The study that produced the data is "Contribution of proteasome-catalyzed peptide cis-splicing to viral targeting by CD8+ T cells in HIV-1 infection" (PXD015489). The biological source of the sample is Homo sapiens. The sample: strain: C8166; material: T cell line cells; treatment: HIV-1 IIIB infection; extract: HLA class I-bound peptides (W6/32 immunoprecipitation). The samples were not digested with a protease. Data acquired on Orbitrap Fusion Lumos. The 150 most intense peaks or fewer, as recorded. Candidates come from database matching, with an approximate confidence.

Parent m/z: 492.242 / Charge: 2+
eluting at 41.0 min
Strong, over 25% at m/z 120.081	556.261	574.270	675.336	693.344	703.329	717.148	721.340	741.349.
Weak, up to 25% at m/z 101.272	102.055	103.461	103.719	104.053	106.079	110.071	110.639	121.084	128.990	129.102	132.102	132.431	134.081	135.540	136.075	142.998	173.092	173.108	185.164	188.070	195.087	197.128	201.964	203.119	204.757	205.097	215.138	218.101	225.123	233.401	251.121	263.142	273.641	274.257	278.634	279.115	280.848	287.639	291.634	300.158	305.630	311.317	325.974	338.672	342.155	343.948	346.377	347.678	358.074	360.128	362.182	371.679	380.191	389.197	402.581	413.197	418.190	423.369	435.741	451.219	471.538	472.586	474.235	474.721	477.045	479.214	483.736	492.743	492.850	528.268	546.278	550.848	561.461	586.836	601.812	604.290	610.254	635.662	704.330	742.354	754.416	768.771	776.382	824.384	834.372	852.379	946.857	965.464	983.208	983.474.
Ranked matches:
1. ELHGHFML (98%)
PTMs: none; Formula: C45H66N12O11S; Monoisotopic mass: 982.4695 Da; Share of listed intensity explained: 64%; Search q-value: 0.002; Protein match: Zinc finger protein 428 (ZNF428, Q96B54); Organism: Homo sapiens; Precursor neutral mass: 982.469 Da; Order not fixed by the main ion series: E1-L2, G4-H5
What each peak is: 132.102 y1 +L, 263.142 y2 +M, 604.290 y5 +GHF, 741.349 y6 +H, 380.191 b3 +ELH, 574.270 b5 +GH, 287.639 b5++, 721.340 b6 +F, 852.379 b7 +M, 225.123 b2-H2O, 362.182 b3-H2O, 556.261 b5-H2O, 278.634 b5-H2O++, 703.329 b6-H2O, 834.372 b7-H2O, 102.055 a1, 215.138 a2, 546.278 a5, 693.344 a6, 824.384 a7, 983.474 p, 195.087 HG internal, 251.121 FM-CO internal, 279.115 FM internal, 342.155 GHF internal, 479.214 HGHF internal, 104.053 imm M, 110.071 imm H, 120.081 imm F, 121.084 imm F iso1, 704.330 b6-H2O iso1, 742.354 y6 iso1